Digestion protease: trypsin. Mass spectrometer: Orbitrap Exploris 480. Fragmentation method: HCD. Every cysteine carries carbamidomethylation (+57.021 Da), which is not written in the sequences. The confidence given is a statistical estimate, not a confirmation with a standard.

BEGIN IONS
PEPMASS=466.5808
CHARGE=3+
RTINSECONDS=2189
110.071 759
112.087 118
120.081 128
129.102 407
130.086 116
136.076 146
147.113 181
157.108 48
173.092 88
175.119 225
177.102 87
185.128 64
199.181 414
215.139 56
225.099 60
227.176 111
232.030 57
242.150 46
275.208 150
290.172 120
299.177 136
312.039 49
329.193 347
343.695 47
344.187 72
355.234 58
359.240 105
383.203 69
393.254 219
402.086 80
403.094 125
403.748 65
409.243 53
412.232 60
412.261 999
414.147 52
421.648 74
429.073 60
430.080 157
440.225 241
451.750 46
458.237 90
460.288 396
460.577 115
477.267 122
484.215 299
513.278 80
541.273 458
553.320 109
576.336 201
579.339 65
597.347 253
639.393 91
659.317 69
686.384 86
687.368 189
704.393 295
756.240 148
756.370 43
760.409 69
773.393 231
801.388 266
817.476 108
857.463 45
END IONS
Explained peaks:
110.071 immonium H
112.087 immonium R-NH3
136.076 immonium Y
157.108 y1-H2O
175.119 y1
290.172 y5-H2O++
299.177 y5++
359.240 y3
412.232 b4
460.288 y4
460.577 precursor-H2O+++
513.278 a5
541.273 b5
579.339 y5-H2O
597.347 y5
760.409 y6
773.393 a7
801.388 b7
857.463 y7
Suggested sequence: RPTGEPYHTAIR [0.99]
PTMs: none
Calculated mass: 1396.7211 Da
Intensity explained: 36%
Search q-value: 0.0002
Measured neutral mass: 1396.721 Da
Residues the ladder does not order: R1-G4, A10-I11